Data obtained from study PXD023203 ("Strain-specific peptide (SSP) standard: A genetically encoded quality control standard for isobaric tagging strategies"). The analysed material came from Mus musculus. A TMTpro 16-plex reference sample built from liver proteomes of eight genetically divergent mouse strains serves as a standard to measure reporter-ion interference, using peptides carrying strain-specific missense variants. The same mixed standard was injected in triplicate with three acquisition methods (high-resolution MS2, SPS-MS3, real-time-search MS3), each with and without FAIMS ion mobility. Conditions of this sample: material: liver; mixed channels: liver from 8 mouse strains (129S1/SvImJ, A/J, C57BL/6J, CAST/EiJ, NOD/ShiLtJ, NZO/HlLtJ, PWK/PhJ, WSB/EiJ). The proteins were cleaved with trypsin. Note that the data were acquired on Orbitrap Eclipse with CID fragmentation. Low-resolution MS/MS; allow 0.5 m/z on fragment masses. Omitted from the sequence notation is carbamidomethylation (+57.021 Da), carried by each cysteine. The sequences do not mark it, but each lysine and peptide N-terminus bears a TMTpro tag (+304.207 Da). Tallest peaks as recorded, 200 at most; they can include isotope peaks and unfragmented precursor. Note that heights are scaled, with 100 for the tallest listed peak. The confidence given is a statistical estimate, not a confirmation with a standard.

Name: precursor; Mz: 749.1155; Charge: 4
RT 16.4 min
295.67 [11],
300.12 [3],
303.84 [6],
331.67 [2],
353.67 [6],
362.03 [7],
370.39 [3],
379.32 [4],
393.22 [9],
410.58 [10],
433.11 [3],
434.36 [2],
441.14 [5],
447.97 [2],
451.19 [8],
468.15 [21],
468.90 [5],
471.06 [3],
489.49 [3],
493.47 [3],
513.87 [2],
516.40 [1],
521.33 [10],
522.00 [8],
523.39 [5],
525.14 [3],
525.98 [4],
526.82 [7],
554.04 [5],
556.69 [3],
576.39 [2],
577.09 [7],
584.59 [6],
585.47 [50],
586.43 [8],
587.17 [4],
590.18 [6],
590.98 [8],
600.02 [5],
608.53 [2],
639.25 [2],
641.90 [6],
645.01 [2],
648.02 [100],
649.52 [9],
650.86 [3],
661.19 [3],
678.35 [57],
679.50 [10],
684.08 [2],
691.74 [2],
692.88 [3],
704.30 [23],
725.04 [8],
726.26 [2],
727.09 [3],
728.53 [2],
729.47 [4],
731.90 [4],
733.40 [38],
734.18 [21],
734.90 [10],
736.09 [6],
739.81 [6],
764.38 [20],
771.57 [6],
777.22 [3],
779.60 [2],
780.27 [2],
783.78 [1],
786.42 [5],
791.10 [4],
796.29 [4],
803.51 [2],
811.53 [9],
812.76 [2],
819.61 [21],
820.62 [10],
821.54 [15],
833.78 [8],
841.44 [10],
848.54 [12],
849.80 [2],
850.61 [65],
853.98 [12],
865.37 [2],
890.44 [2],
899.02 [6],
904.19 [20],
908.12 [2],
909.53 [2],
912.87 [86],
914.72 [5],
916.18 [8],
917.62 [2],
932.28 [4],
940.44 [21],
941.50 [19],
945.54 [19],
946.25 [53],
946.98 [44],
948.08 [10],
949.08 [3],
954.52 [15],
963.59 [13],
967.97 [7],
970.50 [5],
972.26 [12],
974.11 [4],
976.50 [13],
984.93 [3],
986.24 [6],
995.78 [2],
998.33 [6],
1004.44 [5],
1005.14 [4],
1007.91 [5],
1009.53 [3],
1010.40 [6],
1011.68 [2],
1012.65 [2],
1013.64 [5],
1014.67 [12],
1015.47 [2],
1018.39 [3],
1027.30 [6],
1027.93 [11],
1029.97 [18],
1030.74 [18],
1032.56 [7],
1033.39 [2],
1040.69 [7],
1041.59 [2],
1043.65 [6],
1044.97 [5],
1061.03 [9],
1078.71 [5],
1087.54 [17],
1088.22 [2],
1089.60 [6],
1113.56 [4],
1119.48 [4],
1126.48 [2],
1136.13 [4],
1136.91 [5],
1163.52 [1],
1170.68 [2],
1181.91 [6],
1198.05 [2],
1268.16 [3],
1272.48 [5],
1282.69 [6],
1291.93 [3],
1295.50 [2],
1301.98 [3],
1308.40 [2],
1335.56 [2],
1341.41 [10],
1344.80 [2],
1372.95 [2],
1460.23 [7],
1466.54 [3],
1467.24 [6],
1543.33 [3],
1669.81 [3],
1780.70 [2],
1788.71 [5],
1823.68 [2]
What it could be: {"ERDDDDEDGDGDADGATGKK": 0.99}
Formula: C102[13C]21H196N28[15N]6O51
Calculated mass: 2992.4315 Da
Bonds covered: 11 of 19
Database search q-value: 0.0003
Taxon: Mus musculus
Interpreted peaks: 648.02 b(8) 2+ | 912.87 b(14) 2+ | 850.61 y(12) 2+ | 678.35 y(8) 2+ | 585.47 y(6) 2+ | 733.40 b(10) 2+ | 468.15 b(5) 2+ | 940.44 y(3) | 904.19 b(14)-H2O 2+ or b(14)-NH3 2+ | 764.38 y(10) 2+ | 1029.97 y(15) 2+ | 1087.54 y(16) 2+ | 963.59 y(14)-H2O 2+ | 972.26 y(14) 2+ | 295.67 b(2) 2+ | 410.58 b(4) 2+ | 841.44 y(12)-H2O 2+ | 521.33 y(4) 2+ | 451.19 y(1) | 1466.54 b(10)